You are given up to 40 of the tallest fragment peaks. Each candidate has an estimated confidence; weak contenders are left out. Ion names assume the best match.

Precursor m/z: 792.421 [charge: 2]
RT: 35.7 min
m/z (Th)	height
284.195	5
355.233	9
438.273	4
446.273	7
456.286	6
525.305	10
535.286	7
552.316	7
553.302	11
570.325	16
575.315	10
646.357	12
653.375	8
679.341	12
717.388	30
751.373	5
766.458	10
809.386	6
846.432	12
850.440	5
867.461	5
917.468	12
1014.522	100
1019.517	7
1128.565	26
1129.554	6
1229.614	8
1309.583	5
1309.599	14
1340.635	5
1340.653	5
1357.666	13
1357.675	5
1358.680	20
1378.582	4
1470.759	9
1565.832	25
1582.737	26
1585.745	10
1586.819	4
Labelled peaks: b3 = 284.20, b4 = 355.23, b5-18 = 438.27, y4 = 446.27, b5 = 456.29, b6-18 = 552.32, b6-17 = 553.30, b6 = 570.33, y5 = 575.32, y6 = 646.36, y14(2+) = 679.34, y7 = 717.39, y8 = 846.43, b9-17 = 850.44, b9 = 867.46, y9 = 917.47, y10 = 1014.52, y11 = 1128.57, y12 = 1229.61, y14-17 = 1340.64, y14 = 1357.68, y15 = 1470.76
Assignment: LIGATNPAEAAEGTIR
Match confidence: near certain, 99%
Calculated mass: 1582.8315 Da
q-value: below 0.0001
Protein: Nucleoside diphosphate kinase (ndk, A0A3M7TFE8)
Neutral mass: 1582.827 Da
Stretches of unproven order: G13-R16

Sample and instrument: Species of origin: Chryseobacterium nematophagum. The sample was digested using trypsin. Instrument: timsTOF HT.